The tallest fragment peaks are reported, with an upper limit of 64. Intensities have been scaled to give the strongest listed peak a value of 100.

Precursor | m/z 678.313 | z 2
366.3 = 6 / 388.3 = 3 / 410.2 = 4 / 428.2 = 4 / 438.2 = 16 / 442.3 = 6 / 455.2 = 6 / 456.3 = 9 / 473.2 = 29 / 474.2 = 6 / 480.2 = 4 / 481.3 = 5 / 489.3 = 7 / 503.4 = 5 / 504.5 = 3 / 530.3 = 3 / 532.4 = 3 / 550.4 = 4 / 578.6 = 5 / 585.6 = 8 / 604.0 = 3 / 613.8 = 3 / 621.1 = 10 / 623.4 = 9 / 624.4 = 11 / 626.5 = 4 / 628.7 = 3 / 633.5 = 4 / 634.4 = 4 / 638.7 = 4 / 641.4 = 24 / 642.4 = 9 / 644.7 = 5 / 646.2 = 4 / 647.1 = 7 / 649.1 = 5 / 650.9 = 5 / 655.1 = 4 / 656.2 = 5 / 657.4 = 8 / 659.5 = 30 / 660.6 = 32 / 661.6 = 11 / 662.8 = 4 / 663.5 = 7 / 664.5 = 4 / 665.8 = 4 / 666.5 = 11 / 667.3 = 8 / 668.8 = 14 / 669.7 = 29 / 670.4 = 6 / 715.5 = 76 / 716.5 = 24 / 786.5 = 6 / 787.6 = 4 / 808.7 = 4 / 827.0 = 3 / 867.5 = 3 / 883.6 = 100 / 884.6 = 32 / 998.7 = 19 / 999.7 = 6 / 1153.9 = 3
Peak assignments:
ion	m/z
y3	388.3
y6	715.5
y7	786.5
y8	883.6
y9	998.7
b5	473.2
b7	641.4
b9	867.5
b5-H2O	455.2
b5-NH3	456.3
b7-H2O	623.4
b7-NH3	624.4
parent-H2O^2+	669.7
b5 isotope	474.2
b7 isotope	642.4
y6 isotope	716.5
y7 isotope	787.6
y8 isotope	884.6
y9 isotope	999.7
Top candidate: NAGN[Deamidated]DPAPETNVR (55%); N[Deamidated]AGNDPAPETNVR (40%)

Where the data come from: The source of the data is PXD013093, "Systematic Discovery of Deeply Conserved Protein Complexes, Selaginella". Source organism: Selaginella moellendorffii. The sample: run type: fraction series; material: green tissue; extract: native protein extract, size exclusion chromatography; fraction: SEC fraction 30. Proteins were digested with trypsin. The spectra were recorded on Orbitrap Fusion Lumos. Fragment masses are of low resolution, good to about 0.5 m/z.